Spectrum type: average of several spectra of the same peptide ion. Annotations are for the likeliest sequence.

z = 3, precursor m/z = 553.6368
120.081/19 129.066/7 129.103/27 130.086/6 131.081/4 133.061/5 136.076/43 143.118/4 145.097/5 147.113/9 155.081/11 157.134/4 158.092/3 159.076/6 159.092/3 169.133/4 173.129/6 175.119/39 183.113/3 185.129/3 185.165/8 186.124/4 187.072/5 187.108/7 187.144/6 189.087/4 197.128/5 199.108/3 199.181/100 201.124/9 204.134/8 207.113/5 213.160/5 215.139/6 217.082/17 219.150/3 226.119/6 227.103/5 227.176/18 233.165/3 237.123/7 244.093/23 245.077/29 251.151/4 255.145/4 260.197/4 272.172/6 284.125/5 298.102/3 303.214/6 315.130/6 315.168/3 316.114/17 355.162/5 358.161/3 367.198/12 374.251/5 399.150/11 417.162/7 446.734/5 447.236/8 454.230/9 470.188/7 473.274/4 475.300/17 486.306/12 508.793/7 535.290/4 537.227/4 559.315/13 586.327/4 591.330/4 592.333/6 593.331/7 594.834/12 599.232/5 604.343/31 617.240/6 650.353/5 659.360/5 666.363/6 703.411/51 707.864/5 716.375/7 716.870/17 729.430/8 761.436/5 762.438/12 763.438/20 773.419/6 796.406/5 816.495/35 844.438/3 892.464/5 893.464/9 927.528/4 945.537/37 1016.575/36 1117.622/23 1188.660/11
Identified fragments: {"158.09": "y(1)-17", "175.12": "y(1)", "185.17": "internal-IV-28", "199.18": "a(2)", "213.16": "internal-IV", "217.08": "internal-DQ[Deamidated]-28", "227.18": "b(2)", "245.08": "internal-DQ[Deamidated]", "303.21": "y(2)", "316.11": "internal-DQ[Deamidated]A", "358.16": "internal-IDQ[Deamidated]", "374.25": "y(3)", "417.16": "internal-DQ[Deamidated]AT", "473.27": "y(8)^2+", "475.30": "y(4)", "508.79": "y(9)^2+", "559.32": "y(10)^2+", "586.33": "y(5)-18", "594.83": "y(11)^2+", "604.34": "y(5)", "650.35": "y(12)-18^2+", "659.36": "y(12)^2+", "703.41": "y(6)", "707.86": "y(13)-18^2+", "716.87": "y(13)^2+", "816.50": "y(7)", "927.53": "y(8)-18", "945.54": "y(8)", "1016.58": "y(9)", "1117.62": "y(10)", "1188.66": "y(11)"}
Likeliest peptide: LIDQ[Deamidated]ATAEIVETAKR, 0.99
Monoisotopic mass: 1657.8887 Da | Source protein: Small ribosomal subunit protein uS10 (rpsJ, P0A7R5)

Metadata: Sample species: Escherichia coli. The fragments were produced by HCD.